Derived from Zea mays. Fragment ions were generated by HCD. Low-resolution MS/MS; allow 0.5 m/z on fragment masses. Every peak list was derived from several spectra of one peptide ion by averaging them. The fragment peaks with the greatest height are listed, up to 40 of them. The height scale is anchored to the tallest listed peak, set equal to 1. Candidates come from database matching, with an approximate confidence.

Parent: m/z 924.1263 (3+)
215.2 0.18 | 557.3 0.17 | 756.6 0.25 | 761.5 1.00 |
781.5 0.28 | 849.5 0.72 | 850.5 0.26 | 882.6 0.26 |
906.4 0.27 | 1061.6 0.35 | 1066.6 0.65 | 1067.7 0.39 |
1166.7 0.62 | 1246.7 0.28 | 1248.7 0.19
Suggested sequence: TVALGSEHSIAVTEEGEVLSWGAAGSGR (confidence 60%) / something unlisted (confidence 40%)
Marked peaks:
215.2 0.18 = y2-NH3 | 557.3 0.17 = y7-H2O | 756.6 0.25 = none | 761.5 1.00 = y8 |
781.5 0.28 = none | 849.5 0.72 = none | 850.5 0.26 = none | 882.6 0.26 = b9 |
906.4 0.27 = none | 1061.6 0.35 = none | 1066.6 0.65 = b11 | 1067.7 0.39 = b11+i |
1166.7 0.62 = none | 1246.7 0.28 = y13 | 1248.7 0.19 = b13-H2O